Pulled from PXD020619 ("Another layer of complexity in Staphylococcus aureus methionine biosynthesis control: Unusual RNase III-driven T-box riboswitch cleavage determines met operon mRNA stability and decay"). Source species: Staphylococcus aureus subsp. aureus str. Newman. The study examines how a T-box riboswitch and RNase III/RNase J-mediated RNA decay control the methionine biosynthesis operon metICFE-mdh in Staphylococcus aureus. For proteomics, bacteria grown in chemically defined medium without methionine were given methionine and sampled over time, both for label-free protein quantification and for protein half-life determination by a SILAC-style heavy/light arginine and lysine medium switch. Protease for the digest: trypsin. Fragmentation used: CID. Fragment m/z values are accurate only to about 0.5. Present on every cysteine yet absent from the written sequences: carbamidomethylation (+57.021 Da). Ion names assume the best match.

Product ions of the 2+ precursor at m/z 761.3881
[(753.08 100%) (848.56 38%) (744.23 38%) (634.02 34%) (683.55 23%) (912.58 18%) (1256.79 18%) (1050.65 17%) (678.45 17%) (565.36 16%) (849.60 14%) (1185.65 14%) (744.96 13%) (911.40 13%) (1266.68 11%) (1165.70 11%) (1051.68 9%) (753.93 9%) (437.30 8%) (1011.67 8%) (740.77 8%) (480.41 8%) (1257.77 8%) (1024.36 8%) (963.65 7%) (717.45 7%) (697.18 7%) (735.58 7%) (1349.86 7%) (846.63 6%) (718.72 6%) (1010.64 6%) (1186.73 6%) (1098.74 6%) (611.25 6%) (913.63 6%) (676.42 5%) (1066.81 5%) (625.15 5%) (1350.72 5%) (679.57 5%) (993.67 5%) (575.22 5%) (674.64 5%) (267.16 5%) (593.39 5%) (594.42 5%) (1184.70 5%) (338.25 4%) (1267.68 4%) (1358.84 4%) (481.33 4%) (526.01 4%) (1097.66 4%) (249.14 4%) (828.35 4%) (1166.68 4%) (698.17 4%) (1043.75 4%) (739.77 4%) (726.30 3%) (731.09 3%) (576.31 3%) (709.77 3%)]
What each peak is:
480.41 y4
1010.64 y9
1097.66 y10
1184.70 y11
267.16 b2
338.25 b3
611.25 b6
993.67 y9-NH3
249.14 b2-H2O
912.58 b9-NH3
1024.36 b10-H2O
911.40 y8 or b9-H2O
913.63 b9-NH3 isotope
Proposed peptides:
#1 EHASSVFNGIGYIK, probability 99%
Modifications: none | Error: -0.5 ppm | Matched intensity: 14% | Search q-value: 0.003 | Species: Staphylococcus aureus | Measured neutral mass: 1520.762 Da | Order not fixed by the main ion series: E1-H2, F7-I10, G11-K14